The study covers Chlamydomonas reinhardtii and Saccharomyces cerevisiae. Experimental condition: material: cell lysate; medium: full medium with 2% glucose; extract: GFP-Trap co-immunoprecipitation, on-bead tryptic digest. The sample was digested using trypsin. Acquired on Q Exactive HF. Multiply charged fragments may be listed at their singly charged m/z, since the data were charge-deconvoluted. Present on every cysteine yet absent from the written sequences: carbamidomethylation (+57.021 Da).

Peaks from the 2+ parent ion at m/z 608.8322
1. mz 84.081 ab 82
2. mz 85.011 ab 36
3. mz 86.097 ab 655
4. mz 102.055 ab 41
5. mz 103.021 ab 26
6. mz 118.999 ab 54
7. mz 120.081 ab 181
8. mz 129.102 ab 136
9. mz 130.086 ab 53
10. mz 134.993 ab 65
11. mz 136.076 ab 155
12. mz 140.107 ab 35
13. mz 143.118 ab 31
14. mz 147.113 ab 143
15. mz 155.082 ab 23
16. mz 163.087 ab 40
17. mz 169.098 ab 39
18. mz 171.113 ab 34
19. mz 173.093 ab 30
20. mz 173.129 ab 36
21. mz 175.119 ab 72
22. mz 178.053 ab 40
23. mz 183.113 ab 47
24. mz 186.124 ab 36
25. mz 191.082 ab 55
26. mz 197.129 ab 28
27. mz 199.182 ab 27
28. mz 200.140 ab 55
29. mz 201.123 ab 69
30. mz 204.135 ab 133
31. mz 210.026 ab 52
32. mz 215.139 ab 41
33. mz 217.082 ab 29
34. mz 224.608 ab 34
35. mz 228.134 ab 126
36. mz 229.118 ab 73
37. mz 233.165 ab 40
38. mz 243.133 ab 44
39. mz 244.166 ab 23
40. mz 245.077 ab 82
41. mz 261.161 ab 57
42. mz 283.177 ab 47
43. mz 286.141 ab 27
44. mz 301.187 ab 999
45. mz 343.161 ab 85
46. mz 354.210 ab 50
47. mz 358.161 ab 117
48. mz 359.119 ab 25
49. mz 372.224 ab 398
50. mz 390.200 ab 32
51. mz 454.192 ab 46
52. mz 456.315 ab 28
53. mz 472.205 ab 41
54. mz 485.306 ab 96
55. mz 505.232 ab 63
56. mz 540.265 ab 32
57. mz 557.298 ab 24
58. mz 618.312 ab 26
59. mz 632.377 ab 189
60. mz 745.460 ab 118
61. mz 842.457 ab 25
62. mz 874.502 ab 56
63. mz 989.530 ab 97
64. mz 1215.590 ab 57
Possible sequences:
#1 GGLDELFIAPGK - confident
Elemental formula: C56H89N13O17
Calculated monoisotopic mass: 1215.6499 Da
Bond coverage: 9 of 11
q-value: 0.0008
Precursor neutral mass: 1215.650 Da
Peptide ends: one end was not made by the enzyme
Order taken from the database: G1-L3
Labelled peaks: 84.081 [imm. K-NH3]; 86.097 [imm. L/I]; 102.055 [imm. E]; 120.081 [imm. F]; 129.102 [y1-H2O+]; 130.086 [y1-NH3+]; 143.118 [int GL-CO]; 147.113 [y1+]; 155.082 [int PG]; 169.098 [int AP]; 171.113 [int GL]; 186.124 [y2-H2O+]; 200.140 [a3+]; 201.123 [int LD-CO]; 204.135 [y2+]; 215.139 [int EL-CO]; 217.082 [int DE-CO]; 228.134 [b3+]; 229.118 [int LD]; 233.165 [int LF-CO]; 243.133 [int EL]; 245.077 [int DE]; 261.161 [int LF]; 283.177 [y3-H2O+]; 286.141 [int GLD]; 301.187 [y3+]; 343.161 [b4+]; 358.161 [int LDE]; 372.224 [y4+]; 390.200 [int ELF]; 454.192 [b5-H2O+]; 472.205 [b5+]; 485.306 [y5+]; 505.232 [int DELF]; 632.377 [y6+]; 745.460 [y7+]; 874.502 [y8+]; 989.530 [y9+]